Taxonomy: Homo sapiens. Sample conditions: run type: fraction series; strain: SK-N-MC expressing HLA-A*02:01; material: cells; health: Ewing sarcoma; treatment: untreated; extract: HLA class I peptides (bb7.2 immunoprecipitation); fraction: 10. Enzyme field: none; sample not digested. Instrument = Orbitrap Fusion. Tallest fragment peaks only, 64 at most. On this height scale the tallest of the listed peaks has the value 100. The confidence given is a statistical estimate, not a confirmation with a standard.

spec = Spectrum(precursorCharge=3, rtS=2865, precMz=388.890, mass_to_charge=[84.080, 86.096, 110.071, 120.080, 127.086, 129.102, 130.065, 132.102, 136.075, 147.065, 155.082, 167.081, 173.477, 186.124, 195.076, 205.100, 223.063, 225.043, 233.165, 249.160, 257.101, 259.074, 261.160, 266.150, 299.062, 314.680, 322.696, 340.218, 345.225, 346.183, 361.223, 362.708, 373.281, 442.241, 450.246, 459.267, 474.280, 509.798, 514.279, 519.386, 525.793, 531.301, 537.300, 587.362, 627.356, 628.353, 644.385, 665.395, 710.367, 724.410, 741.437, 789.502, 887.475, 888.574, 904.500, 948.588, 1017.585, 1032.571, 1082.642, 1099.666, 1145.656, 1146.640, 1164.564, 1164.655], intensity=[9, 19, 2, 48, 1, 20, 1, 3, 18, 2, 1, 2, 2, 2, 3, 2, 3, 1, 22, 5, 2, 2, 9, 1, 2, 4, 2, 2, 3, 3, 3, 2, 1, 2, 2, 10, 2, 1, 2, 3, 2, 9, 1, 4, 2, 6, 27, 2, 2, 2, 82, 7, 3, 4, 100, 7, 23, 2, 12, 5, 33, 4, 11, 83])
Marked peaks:
ion	m/z
y1 +L	132.102
y3 +GR	345.225
y4 +N	459.267
y5 +K	587.362
y6 +G	644.385
y6^2	322.696
y7 +P	741.437
y8 +Y	904.500
y9 +L	1017.585
b2 +FL	261.160
y4-17	442.241
y6-17	627.356
y7-17	724.410
y7-17^2	362.708
y8-17	887.475
a2	233.165
prec	1164.655
internal PG-28	127.086
internal PG	155.082
internal GK	186.124
immonium K-17	84.080
immonium L/I	86.096
immonium F	120.080
immonium Y	136.075
Interpretation: FLYPGKNGRL (prob. 0.99)
Modifications: none | Elemental formula: C55H85N15O13 | Calculated monoisotopic mass: 1163.6451 Da | Share of listed intensity explained: 72% | Bonds covered: 8 of 9 | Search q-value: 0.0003 | Protein match: General transcription factor IIH subunit 3 (GTF2H3, Q13889) | Species: Homo sapiens | Precursor neutral mass: 1163.648 Da